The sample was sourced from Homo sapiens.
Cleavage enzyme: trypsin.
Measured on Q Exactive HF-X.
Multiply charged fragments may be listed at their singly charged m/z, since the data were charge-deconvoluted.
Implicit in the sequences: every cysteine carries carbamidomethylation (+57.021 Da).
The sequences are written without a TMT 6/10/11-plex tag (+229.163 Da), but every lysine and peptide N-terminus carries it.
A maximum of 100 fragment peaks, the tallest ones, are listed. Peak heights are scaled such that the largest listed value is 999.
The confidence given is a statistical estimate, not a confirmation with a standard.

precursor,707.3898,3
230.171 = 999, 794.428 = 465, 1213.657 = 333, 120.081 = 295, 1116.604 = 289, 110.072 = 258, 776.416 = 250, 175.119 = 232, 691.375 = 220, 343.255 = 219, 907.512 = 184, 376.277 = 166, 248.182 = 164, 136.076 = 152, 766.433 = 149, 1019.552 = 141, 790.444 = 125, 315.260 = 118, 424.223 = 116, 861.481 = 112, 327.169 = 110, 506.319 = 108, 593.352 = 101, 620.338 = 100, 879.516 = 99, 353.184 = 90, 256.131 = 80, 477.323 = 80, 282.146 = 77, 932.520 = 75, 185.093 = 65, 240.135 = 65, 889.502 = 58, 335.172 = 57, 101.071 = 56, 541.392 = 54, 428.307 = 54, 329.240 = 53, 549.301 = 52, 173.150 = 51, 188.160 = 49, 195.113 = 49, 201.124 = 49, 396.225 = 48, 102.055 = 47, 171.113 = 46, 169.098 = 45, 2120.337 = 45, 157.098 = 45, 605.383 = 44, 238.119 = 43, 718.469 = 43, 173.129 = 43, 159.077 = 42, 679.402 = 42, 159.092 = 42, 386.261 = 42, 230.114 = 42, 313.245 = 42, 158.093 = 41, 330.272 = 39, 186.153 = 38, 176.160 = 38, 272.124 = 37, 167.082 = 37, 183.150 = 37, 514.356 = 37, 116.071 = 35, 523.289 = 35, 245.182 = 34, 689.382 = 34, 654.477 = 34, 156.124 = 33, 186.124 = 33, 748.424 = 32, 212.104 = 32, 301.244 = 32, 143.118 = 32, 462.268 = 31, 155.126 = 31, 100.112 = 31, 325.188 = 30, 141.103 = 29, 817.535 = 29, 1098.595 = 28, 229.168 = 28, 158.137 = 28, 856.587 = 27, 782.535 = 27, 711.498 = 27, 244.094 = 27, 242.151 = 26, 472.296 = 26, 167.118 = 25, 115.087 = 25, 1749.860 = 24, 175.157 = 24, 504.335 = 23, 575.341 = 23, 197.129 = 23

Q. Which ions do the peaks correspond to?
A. 175.12 y(1); 462.27 y(4); 549.30 y(5); 620.34 y(6); 691.38 y(7); 790.44 y(8); 861.48 y(9); 932.52 y(10); 1019.55 y(11); 1116.60 y(12); 1213.66 y(13); 343.26 b(1); 506.32 b(2); 593.35 b(3); 794.43 b(5); 907.51 b(6); 158.09 y(1)-17; 1098.60 y(12)-18; 575.34 b(3)-18; 689.38 b(4)-18; 776.42 b(5)-18; 889.50 b(6)-18; 315.26 a(1); 766.43 a(5); 879.52 a(6); 143.12 int AV-28; 157.10 int PS-28; 159.08 int SA; 167.08 int PS-18; 167.12 int PP-28; 171.11 int AV; 173.13 int SL-28; 185.09 int PS; 195.11 int PP; 201.12 int SL; 212.10 int SAA-18; 230.11 int SAA; 238.12 int PSA-18; 242.15 int AAV; 256.13 int PSA; 282.15 int PPS; 327.17 int PSAA; 353.18 int PPSA; 424.22 int PPSAA; 523.29 int PPSAAV; 136.08 Imm-Y; 230.17 intact tag

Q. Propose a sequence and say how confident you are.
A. IYSNSLPPSAAVAASSSLR [99%]

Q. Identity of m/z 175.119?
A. m/z 175.119 = y(1); the last residue (R), charge 1+.

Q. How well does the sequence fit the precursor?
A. Taking 707.3898 as the calculated m/z, the error equals 0.0 ppm.

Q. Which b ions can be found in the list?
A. b1, b2, b3, b5 and b6.